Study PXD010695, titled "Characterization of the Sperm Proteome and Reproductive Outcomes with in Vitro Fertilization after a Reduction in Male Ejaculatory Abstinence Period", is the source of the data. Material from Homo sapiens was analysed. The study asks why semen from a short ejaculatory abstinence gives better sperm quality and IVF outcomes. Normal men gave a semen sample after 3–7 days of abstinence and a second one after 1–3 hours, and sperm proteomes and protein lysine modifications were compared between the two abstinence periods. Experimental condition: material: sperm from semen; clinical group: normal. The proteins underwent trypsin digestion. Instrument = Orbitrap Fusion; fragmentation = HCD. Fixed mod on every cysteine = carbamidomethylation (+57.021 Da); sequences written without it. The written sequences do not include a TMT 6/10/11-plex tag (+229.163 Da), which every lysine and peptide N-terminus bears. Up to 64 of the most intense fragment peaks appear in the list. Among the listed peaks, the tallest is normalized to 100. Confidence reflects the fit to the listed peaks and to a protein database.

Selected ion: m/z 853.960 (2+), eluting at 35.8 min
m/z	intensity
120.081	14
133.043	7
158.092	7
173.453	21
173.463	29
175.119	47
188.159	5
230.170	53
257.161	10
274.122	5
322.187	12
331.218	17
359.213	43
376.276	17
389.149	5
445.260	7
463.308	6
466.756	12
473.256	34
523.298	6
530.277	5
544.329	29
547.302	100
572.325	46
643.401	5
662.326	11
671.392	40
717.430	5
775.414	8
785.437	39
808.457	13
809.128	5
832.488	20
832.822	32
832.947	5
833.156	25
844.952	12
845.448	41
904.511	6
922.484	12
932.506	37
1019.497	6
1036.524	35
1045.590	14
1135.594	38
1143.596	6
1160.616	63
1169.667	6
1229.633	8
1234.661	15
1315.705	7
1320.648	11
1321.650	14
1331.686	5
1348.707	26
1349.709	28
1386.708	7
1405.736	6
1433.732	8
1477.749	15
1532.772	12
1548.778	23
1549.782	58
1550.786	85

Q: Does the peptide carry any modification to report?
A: No modification to report.

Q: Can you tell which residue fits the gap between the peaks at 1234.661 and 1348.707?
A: Subtraction gives 114.046, which matches the residue mass of asparagine (N) (114.043).

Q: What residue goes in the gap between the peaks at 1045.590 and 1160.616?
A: The step is 115.026; aspartate (D) has residue mass 115.027 and matches it.

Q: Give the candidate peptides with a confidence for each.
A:
1. ENVVNFIDCLVR, probability 0.99

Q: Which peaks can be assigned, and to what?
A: {"y4": 547.302, "b8": 1160.616, "whole tag": 230.170, "y1": 175.119, "b3": 572.325, "b1": 359.213, "precursor-17^2+": 845.448, "b4": 671.392, "b5": 785.437, "y9": 1135.594, "b6": 932.506, "y8": 1036.524, "b2": 473.256, "a3": 544.329, "y11 13C": 1349.709, "y11": 1348.707, "a1": 331.218, "y10": 1234.661, "F immonium": 120.081, "b9 13C": 1321.650, "b7": 1045.590, "y7": 922.484, "precursor-18^2+": 844.952, "b9": 1320.648, "y5": 662.326, "y2-17": 257.161, "b10": 1433.732, "y6": 775.414, "a2": 445.260, "C(cam) immonium": 133.043, "y1-17": 158.092, "y8-17": 1019.497, "a6": 904.511, "a10": 1405.736, "b8-17": 1143.596, "a4": 643.401, "int(IDC)": 389.149, "y4-17": 530.277, "int(CL)": 274.122, "y11-17": 1331.686}

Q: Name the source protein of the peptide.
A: Origin recognition complex subunit 3 (ORC3, Q9UBD5), residues 553 to 564.

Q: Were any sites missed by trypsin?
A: Missed sites: 0.

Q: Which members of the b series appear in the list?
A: b1, b2, b3, b4, b5, b6, b7, b8, b9 and b10.